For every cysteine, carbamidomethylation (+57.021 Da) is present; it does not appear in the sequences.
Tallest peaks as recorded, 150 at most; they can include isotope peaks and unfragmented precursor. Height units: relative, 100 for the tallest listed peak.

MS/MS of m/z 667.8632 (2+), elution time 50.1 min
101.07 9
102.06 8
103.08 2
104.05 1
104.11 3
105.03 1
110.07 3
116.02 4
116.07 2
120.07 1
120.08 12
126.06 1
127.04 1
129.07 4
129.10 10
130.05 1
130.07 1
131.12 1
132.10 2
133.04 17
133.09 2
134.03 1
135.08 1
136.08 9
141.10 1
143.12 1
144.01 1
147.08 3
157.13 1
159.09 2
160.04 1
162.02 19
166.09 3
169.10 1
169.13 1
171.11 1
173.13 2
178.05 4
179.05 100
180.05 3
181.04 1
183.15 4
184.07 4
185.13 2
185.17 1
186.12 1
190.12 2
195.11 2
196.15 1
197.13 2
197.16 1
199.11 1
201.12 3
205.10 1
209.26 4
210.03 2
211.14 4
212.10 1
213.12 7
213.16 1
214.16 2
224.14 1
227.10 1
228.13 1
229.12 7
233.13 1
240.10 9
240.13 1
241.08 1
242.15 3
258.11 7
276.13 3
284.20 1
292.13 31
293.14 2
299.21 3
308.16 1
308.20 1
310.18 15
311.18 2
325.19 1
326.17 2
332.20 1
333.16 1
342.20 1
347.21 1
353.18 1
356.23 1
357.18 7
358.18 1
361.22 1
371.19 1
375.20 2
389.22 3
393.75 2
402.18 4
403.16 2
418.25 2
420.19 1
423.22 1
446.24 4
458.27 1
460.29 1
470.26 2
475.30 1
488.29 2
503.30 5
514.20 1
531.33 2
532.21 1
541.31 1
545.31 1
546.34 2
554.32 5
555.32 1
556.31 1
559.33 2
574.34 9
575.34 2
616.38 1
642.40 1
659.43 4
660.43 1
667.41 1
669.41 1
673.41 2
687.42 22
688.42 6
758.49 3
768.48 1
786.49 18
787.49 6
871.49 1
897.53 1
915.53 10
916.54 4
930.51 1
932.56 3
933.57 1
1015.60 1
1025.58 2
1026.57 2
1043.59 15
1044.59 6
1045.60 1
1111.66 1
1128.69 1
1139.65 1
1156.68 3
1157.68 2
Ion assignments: 179.05: y(1), 292.13: y(2), 420.19: y(3), 186.12: b(2), 299.21: b(3), 356.23: b(4), 503.30: b(5), 574.34: b(6), 687.42: b(7), 786.49: b(8), 393.75: b(8)++, 915.53: b(9), 458.27: b(9)++, 1043.59: b(10), 1156.68: b(11), 402.18: y(3)-H2O, 403.16: y(3)-NH3, 532.21: y(4)-NH3, 169.10: b(2)-NH3, 768.48: b(8)-H2O, 897.53: b(9)-H2O, 1025.58: b(10)-H2O, 1026.57: b(10)-NH3, 1139.65: b(11)-NH3, 475.30: a(5), 546.34: a(6), 659.43: a(7), 758.49: a(8), 1015.60: a(10), 143.12: int. GI-CO, 157.13: int. AI-CO, 171.11: int. GI, 185.13: int. AI, 185.17: int. IV-CO, 201.12: int. VE-CO, 205.10: int. GF, 213.16: int. IV, 214.16: int. QL-CO, 228.13: int. GIG, 229.12: int. VE, 240.10: int. EQ-H2O, 242.15: int. QL, 258.11: int. EQ, 276.13: int. GFA, 284.20: int. AIV, 332.20: int. FAI, 342.20: int. IVE, 353.18: int. EQL-H2O, 357.18: int. VEQ, 371.19: int. EQL, 375.20: int. GIGF, 389.22: int. IGFA, 470.26: int. IVEQ, 101.07: imm(Q), 102.06: imm(E), 120.08: imm(F), 133.04: imm(C(cam)), 180.05: y(1) isotope, 293.14: y(2) isotope, 358.18: int. VEQ isotope, 575.34: b(6) isotope, 660.43: a(7) isotope, 688.42: b(7) isotope, 787.49: b(8) isotope, 916.54: b(9) isotope, 1044.59: b(10) isotope, 1045.60: b(10) 2nd isotope, 1157.68: b(11) isotope
Hits:
- KGIGFAIVEQLC (secure)
Chemical formula: C60H99N15O17S
Bond coverage: 10 of 11
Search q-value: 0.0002
Neutral mass: 1333.712 Da
Order not fixed by the main ion series: K1-G2

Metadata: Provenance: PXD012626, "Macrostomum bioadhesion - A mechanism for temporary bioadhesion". The sample was prepared from Macrostomum lignano. Sample details: strain: DV1; material: tail tissue; extract: deglycosylated. The enzyme used for digestion was Lys-N. These are HCD spectra acquired on Q Exactive.